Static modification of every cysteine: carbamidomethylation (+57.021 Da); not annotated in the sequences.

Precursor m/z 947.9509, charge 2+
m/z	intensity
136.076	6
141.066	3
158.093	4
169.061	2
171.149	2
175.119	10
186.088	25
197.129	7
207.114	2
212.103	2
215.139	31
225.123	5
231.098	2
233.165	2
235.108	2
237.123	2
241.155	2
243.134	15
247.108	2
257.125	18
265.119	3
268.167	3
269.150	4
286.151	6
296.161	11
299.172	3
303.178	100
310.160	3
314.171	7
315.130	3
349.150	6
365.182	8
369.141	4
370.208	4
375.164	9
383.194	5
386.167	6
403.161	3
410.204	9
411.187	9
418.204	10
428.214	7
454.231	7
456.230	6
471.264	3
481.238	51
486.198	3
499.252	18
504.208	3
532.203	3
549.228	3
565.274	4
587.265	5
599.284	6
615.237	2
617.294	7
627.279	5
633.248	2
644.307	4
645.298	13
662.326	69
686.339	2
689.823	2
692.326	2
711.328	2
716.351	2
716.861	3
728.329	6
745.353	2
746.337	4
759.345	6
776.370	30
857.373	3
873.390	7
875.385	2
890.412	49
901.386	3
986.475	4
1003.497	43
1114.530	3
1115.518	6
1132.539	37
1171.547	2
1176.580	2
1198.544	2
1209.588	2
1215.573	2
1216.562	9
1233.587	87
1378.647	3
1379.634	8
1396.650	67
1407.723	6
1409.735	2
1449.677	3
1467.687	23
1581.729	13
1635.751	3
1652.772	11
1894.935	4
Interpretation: EIANAYTELNNPFDQR
Match probability: 0.99
PTMs: none | Precursor error: +0.8 ppm | Bond coverage: 14 of 15 | From protein: lysine--tRNA ligase (SMACR_01083, A0A8S8ZWU0) | Protein's organism: Sordaria macrospora | Stretches of unproven order: E1-I2
Interpreted peaks: 303.178 = y2, 1233.587 = b11, 1396.650 = y11, 481.238 = b5-H2O, 890.412 = y7, 1003.497 = y8, 1132.539 = y9, 215.139 = a2, 776.370 = y6, 186.088 = internal-AN, 1467.687 = y12, 499.252 = b5, 257.125 = internal-ANA, 243.134 = b2, 1581.729 = y13, 296.161 = b3-H2O, 1652.772 = y14, 175.119 = y1, 418.204 = y3, 411.187 = b4-NH3, 410.204 = b4-H2O, 1379.634 = y11-NH3, 617.294 = y10²⁺, 428.214 = b4, 873.390 = y7-NH3, 314.171 = b3, 759.345 = y6-NH3, 136.076 = immonium Y, 349.150 = internal-NAY, 1115.518 = y9-NH3, 286.151 = y2-NH3, 225.123 = b2-H2O, 565.274 = y4, 158.093 = y1-NH3, 644.307 = b6-H2O, 986.475 = y8-NH3, 746.337 = b7-NH3, 370.208 = internal-IANA, 265.119 = internal-YT, 1114.530 = y9-H2O, 1635.751 = y14-NH3, 1449.677 = y12-H2O, 299.172 = internal-IAN, 1378.647 = y11-H2O, 745.353 = b7-H2O, 875.385 = b8-NH3, 247.108 = internal-YT-H2O, 212.103 = internal-NP, 235.108 = internal-AY, 1215.573 = b11-H2O, 689.823 = y11-H2O²⁺, 207.114 = internal-AY-CO, 231.098 = internal-TE, 237.123 = internal-YT-CO

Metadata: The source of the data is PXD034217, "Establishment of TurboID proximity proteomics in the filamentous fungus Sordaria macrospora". Derived from Sordaria macrospora. Sample conditions: material: mycelium; medium: Sordaria Westergaard's medium with 50 nM biotin and 40 mg/L arginine; time: 4 days growth; treatment: biotin boost 10 µM, 30 min; extract: biotin affinity purification (Strep-Tactin). The proteins were cleaved with trypsin. Acquired on Q Exactive HF. The peak lists were processed by MaxQuant, which moves fragments of known charge to their 1+ m/z.